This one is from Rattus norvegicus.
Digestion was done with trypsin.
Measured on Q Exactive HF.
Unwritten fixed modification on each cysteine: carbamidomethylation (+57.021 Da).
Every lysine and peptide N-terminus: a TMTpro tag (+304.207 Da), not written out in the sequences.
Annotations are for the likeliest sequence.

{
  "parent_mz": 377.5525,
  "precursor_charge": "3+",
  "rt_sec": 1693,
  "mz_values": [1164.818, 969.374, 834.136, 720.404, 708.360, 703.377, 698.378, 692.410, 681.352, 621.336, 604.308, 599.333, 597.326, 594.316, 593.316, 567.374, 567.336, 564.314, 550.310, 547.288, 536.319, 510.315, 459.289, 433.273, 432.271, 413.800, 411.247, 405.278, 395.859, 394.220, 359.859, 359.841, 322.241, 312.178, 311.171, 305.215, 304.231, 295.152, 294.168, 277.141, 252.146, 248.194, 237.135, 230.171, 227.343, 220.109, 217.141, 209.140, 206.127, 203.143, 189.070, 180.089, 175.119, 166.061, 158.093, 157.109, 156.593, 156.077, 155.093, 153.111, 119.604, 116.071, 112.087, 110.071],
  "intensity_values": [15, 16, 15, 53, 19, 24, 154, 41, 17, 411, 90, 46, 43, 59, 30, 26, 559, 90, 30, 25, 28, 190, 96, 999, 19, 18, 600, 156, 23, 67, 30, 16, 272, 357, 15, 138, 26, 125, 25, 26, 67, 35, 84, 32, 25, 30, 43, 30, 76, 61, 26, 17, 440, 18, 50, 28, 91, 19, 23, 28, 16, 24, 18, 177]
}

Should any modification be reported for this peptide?
No, none to report.

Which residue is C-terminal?
Arginine, written R.

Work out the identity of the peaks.
175.119 y1 +R, 312.178 y2 +H, 156.593 y2++, 411.247 y3 +V, 206.127 y3++, 510.315 y4 +V, 567.336 y5 +G, 698.378 y6 +M, 433.273 b1 +Q, 564.314 b2 +M, 621.336 b3 +G, 720.404 b4 +V, 157.109 y1-H2O, 158.093 y1-NH3, 294.168 y2-H2O, 295.152 y2-NH3, 394.220 y3-NH3, 550.310 y5-NH3, 681.352 y6-NH3, 547.288 b2-NH3, 604.308 b3-NH3, 703.377 b4-NH3, 405.278 a1, 536.319 a2, 692.410 a4, 189.070 internal MG, 209.140 internal VH-CO, 237.135 internal VH, 110.071 Imm-H, 112.087 Imm-R-NH3, 305.215 whole tag

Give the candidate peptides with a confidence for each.
QMGVVHR
Estimated confidence: 0.99